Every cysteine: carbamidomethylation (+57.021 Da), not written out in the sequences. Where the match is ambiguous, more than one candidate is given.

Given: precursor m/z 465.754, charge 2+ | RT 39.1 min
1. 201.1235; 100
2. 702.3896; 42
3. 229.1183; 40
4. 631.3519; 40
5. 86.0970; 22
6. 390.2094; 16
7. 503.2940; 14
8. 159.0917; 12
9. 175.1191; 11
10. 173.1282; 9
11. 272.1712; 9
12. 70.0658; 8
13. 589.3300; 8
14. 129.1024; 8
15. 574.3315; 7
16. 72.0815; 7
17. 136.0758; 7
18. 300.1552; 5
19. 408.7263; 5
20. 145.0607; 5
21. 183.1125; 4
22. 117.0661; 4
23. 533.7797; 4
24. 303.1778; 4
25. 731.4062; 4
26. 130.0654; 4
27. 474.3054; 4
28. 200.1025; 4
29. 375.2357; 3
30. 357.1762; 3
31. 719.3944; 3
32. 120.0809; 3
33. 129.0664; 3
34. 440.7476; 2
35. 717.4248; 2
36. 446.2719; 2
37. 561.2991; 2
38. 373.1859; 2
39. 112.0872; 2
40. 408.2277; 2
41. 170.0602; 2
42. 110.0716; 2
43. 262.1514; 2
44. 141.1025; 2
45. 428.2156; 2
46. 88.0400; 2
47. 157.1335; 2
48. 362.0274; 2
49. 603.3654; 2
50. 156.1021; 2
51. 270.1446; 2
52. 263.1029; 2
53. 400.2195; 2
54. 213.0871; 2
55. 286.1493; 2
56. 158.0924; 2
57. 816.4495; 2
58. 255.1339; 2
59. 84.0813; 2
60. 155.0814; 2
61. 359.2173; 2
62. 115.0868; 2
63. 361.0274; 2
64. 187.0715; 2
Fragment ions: y1+ 175.1191, y3+ 303.1778, y4+ 390.2094, y5+ 503.2940, y6+ 574.3315, y7+ 631.3519, y8+ 702.3896, b2+ 229.1183, b3+ 300.1552, b4+ 357.1762, b5+ 428.2156, y1-NH3+ 158.0924, y3-NH3+ 286.1493, y4-NH3+ 373.1859, a1+ 88.0400, a2+ 201.1235, a5+ 400.2195, int. SG-CO 117.0661, int. AG 129.0664, int. SG 145.0607, int. AGA 200.1025, imm L/I 86.0970, imm R-NH3 112.0872
Match: DLAGALSGAR
Est. probability: 99%
PTMs: none; Monoisotopic mass: 929.4930 Da; Bond coverage: 7 of 9; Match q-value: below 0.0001; Source protein: CHAD domain-containing protein (FRAAL0601, Q0RT28); Position in protein: 297-306; Taxon: Frankia alni; Observed mass: 929.493 Da; Order taken from the database: D1-L2, G8-A9

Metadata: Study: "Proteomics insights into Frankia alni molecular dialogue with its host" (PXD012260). Source species: Frankia alni ACN14a. Sample details: strain: ACN14a. The enzyme used for digestion was trypsin. Tandem mass spectra were obtained on Q Exactive.